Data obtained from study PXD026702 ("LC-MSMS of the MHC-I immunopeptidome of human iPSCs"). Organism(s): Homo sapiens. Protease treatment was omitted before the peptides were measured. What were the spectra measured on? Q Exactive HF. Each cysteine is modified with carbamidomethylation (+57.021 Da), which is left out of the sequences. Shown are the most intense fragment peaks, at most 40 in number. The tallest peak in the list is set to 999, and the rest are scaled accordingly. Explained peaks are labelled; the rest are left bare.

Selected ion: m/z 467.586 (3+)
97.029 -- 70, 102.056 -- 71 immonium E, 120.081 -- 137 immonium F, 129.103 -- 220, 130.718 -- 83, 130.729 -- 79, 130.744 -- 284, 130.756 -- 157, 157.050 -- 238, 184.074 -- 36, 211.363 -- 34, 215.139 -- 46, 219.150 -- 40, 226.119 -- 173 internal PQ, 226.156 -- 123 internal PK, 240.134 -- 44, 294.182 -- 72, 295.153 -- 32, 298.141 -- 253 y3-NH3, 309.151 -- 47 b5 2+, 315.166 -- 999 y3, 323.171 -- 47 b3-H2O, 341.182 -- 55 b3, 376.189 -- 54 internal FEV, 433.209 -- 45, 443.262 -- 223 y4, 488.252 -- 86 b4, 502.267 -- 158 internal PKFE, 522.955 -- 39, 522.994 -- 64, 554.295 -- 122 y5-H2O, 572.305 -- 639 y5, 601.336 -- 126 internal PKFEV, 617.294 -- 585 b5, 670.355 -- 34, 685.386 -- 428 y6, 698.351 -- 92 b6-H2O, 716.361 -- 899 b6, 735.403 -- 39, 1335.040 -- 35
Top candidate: DPKFEVIEKPQA (very strong)
Modified residues: none
Theoretical neutral mass: 1399.7347 Da
Bond coverage: 7 of 11
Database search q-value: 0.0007
Taxon: Homo sapiens
Stretches of unproven order: D1-K3, P10-A12